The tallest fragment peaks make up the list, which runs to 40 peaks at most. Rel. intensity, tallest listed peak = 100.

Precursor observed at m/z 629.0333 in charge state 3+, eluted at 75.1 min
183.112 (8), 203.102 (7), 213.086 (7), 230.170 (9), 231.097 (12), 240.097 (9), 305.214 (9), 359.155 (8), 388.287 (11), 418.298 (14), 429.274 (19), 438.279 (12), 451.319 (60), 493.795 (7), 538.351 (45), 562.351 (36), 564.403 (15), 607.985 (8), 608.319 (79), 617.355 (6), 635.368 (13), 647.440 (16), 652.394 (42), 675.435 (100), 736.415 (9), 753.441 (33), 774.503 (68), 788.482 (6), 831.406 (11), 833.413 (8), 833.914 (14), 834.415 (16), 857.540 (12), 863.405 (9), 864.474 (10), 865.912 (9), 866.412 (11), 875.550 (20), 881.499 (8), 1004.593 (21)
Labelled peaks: 451.319: y1, 538.351: y2, 652.394: y3, 753.441: y4, 881.499: y5, 418.298: b1, 562.351: b3, 675.435: b4, 774.503: b5, 875.550: b6, 1004.593: b7, 635.368: y3-NH3, 736.415: y4-NH3, 864.474: y5-NH3, 857.540: b6-H2O, 647.440: a4, 203.102: int. TE-CO, 213.086: int. TE-H2O, 231.097: int. TE, 359.155: int. TEQ, 305.214: cleaved tag
Proposed sequence: (+304.21)-LSGIVTEQTNSK(+304.21) (confidence 0.99)
Modifications: a TMTpro tag on the N-terminus and a TMTpro tag on K12
Molecular formula: C69[13C]14H143N17[15N]4O27
Monoisotopic mass: 1884.0813 Da
Explained intensity: 67%
Cleavages seen: 10 of 11
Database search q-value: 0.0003
Taxon: Homo sapiens

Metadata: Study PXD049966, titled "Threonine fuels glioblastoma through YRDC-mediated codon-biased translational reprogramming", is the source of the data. Sample origin: Homo sapiens. Cell pellets lysed in NP-40 buffer with protease and phosphatase inhibitors; 50 µg protein trypsin-digested, TMTpro labelled, fractionated, and analysed on an Orbitrap Fusion Lumos with MS2 acquisition. Digestion enzyme: trypsin. Precursors were fragmented using HCD; instrument: Orbitrap Fusion Lumos.